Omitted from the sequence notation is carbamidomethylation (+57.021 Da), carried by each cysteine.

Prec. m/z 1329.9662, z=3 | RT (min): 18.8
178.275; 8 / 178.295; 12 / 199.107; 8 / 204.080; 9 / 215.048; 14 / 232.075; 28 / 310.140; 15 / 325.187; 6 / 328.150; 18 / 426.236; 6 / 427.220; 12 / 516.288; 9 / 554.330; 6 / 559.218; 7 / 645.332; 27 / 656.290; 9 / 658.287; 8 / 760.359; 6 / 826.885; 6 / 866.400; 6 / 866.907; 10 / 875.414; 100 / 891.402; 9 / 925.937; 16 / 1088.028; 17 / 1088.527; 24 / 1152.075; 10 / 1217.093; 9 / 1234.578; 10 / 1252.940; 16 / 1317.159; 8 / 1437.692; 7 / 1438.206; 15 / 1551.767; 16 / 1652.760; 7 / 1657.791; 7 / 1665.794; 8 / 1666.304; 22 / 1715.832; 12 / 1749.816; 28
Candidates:
  ACPTEVNDNLNQTVEKPNITPPASYTNKMDEVQNR (prob. 0.90)
Modified residues: only the fixed ones | Precursor mass error: +0.7 ppm | Bond coverage: 15 of 34 | Measured neutral mass: 3986.877 Da
Annotated peaks: 516.288 is y4 | 645.332 is y5 | 760.359 is y6 | 891.402 is y7 | 1234.578 is y10 | 1652.760 is y14 | 826.885 is y14^2+ | 1749.816 is y15 | 875.414 is y15^2+ | 925.937 is y16^2+ | 1088.028 is y19^2+ | 1152.075 is y20^2+ | 1437.692 is y25^2+ | 1665.794 is y29^2+ | 1252.940 is y33^3+ | 232.075 is b2 | 559.218 is b5 | 658.287 is b6 | 1217.093 is b22^2+ | 866.400 is y15-18^2+ | 866.907 is y15-17^2+ | 204.080 is a2 | 199.107 is internal-PT | 310.140 is internal-PTE-18 | 325.187 is internal-PNI | 328.150 is internal-PTE | 426.236 is internal-PNIT | 427.220 is internal-PTEV | 656.290 is internal-PTEVND | 1088.527 is y19^2+ isotope | 1438.206 is y25^2+ isotope | 1666.304 is y29^2+ isotope

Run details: In terms of species, the sample is from Mus musculus. Conditions of this sample: material: chromatoid body from testis; genotype: control (Smg6 floxed, Ngn3-Cre negative); extract: DDX4 immunoprecipitation (chromatoid body isolation). The proteins were cleaved with trypsin. MS2 spectra: HCD, acquired on LTQ Orbitrap Elite.